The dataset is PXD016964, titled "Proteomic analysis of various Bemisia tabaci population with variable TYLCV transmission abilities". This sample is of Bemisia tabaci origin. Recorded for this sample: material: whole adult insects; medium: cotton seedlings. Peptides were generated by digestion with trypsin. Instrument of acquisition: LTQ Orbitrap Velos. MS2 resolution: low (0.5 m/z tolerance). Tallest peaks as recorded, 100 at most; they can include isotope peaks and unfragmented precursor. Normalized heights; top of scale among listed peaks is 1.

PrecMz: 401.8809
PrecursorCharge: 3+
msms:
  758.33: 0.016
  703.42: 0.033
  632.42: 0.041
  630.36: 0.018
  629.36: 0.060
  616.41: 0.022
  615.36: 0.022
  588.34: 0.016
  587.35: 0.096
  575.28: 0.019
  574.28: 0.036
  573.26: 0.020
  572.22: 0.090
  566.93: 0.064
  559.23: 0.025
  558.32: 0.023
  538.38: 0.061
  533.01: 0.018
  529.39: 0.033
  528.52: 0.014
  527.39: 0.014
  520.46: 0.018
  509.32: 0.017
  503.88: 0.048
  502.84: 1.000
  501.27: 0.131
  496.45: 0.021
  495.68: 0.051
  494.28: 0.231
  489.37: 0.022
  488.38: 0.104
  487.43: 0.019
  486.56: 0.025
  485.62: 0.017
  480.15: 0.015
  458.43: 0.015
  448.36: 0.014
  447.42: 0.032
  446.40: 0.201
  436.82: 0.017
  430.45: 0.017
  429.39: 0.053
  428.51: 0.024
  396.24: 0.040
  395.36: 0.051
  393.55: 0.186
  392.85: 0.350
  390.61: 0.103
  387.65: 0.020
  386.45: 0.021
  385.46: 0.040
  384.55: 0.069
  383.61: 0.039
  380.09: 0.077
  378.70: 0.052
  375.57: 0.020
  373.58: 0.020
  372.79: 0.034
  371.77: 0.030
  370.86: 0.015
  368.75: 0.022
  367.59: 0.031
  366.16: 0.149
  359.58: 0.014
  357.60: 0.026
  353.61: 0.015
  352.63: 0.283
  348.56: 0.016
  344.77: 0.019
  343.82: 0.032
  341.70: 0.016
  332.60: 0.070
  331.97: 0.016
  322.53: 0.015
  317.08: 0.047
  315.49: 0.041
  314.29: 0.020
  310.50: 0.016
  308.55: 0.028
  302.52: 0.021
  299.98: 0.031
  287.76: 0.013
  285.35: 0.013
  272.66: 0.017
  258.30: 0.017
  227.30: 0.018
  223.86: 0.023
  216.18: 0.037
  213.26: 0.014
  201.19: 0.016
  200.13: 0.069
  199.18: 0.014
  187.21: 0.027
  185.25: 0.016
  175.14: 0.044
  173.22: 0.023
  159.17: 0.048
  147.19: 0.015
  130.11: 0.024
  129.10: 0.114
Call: AKWDAWNGKK (99%)
Chemical formula: C56H82N16O14
Measured neutral mass: 1202.621 Da
Labelled peaks:
| m/z | ion |
|---|---|
| 446.40 | y4 |
| 632.42 | y5 |
| 703.42 | y6 |
| 352.63 | y6++ |
| 502.84 | y8++ |
| 200.13 | b2 |
| 501.27 | b4 |
| 572.22 | b5 |
| 129.10 | y1-H2O |
| 159.17 | Imm-W |
| 447.42 | y4 M+1 |
| 573.26 | b5 M+1 |